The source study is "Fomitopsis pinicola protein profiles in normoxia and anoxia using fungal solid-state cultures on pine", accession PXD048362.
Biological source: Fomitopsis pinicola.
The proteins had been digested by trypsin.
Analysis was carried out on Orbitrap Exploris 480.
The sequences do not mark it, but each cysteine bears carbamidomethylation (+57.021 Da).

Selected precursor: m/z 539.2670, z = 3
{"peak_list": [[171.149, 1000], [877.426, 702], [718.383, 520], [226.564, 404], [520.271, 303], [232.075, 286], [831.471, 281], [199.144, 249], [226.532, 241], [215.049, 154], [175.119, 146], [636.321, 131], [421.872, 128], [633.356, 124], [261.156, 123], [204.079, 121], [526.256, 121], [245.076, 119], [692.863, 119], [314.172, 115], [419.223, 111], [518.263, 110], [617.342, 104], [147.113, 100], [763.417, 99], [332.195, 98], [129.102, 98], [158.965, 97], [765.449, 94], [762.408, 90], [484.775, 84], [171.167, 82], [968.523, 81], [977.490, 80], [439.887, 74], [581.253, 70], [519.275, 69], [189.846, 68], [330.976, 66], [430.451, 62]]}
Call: ACLESSHITVSQQR
Match probability: 99%
Monoisotopic mass: 1614.7784 Da
Precursor mass error: +0.5 ppm
Protein: PUM-HD domain-containing protein (FOMPIDRAFT_1023922, S8FPC6)
Position in protein: 937-950
Order taken from the database: A1-C2, E4-S6, S11-Q13
Explained peaks:
y1 175.119
a2 204.079
b2 232.075
y8 2+ 484.775
y4 518.263
y9-H2O 2+ 519.275
y5 617.342
y11 2+ 636.321
y12 2+ 692.863
y6 718.383
y7 831.471
y8 968.523
Probable second peptide in the scan: VVDEITSAGGK, charge 2, m/z 538.29; its peaks: y1 147.113, b2 199.144, y3 261.156, b3 314.172, y4 332.195, y5 419.223, y6 520.271, y7 633.356, y9 877.426